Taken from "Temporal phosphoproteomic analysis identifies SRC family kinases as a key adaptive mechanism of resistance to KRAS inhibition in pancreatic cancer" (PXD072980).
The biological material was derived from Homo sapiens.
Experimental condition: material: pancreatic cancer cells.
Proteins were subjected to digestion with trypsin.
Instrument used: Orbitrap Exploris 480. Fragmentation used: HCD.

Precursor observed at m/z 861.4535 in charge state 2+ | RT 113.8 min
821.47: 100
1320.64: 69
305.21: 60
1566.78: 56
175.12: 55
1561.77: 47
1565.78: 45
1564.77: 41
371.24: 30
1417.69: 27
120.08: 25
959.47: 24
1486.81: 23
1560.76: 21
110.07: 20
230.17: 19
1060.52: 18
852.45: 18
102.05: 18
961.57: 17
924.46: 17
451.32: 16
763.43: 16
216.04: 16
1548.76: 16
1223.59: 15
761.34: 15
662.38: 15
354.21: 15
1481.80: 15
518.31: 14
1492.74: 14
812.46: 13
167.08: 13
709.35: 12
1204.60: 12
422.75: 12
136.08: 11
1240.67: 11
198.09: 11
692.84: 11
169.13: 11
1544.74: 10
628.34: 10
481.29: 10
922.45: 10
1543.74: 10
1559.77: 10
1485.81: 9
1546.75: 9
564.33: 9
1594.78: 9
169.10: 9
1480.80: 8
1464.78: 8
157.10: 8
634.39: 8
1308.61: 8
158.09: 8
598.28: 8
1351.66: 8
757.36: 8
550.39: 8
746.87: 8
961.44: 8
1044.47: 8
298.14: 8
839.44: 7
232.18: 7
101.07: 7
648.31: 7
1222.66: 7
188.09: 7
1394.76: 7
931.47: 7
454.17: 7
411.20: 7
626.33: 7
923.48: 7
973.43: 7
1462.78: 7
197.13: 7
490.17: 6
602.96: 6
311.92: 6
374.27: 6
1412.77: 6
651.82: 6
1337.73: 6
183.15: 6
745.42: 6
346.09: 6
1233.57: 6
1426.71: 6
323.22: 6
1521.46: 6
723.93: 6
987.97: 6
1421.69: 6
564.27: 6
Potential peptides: {"(tmtpro)-PPYTVVY(ph)FPVR": "99%"}
Modifications: a TMTpro tag on the N-terminus and phosphorylation on Y7 | Precursor error: +0.6 ppm | Backbone bonds with an ion: 8 of 10 | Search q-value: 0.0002 | Residues whose order the peaks leave open: P9-V10
Identified fragments:
120.08 → imm(F)
136.08 → imm(Y)
158.09 → y1-NH3
175.12 → y1
216.04 → imm(Y(ph))
305.21 → cleaved tag
354.21 → y3-NH3
371.24 → y3
374.27 → a1
490.17 → int VY(ph)F
518.31 → y4
634.39 → a3
651.82 → y10-H2O²⁺
662.38 → b3
745.42 → b4-H2O
761.34 → y5
763.43 → b4
812.46 → parent-H3PO4²⁺
852.45 → parent-H2O²⁺
959.47 → y7
961.57 → b6
1060.52 → y8
1204.60 → b7
1223.59 → y9
1320.64 → y10
1351.66 → b8